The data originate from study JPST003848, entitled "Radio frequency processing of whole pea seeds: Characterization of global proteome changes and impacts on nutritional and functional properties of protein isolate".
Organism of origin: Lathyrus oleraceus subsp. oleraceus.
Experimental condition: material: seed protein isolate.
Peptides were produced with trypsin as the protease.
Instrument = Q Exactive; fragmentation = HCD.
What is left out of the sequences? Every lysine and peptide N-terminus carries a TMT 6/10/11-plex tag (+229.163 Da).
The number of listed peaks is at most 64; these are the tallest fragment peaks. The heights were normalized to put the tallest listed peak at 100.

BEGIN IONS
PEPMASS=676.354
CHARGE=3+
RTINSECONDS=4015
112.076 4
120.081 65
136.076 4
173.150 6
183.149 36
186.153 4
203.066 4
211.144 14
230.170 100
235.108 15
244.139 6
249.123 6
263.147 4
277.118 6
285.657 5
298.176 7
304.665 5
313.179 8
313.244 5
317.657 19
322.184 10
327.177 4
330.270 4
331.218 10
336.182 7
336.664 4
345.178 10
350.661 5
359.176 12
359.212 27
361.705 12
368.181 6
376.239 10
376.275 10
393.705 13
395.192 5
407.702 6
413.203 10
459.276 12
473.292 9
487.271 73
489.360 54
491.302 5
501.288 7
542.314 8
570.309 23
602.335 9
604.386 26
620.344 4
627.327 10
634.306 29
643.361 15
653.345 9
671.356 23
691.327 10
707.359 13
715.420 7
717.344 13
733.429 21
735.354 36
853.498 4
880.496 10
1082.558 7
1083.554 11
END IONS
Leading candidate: EQM[Oxidation]TPLSDFEDKI (prob. 0.50); or EQM[Oxidation]TPLSDFEDKL (prob. 0.50)
Fragment annotation for the first candidate:
120.081 → Imm-F
183.149 → PL-CO internal
203.066 → SD internal
211.144 → PL internal
230.170 → intact tag
249.123 → FE-CO internal
277.118 → FE internal
298.176 → PLS internal
331.218 → a1
359.212 → b1
413.203 → PLSD internal
459.276 → a2
473.292 → DK internal
487.271 → b2
489.360 → y2
570.309 → b3-CH4SO
602.335 → EDK internal
604.386 → y3
634.306 → b3
671.356 → b4-CH4SO
707.359 → a4
715.420 → y4-H2O
717.344 → b4-H2O
733.429 → y4
735.354 → b4
880.496 → y5
1082.558 → y7
1083.554 → b8-CH4SO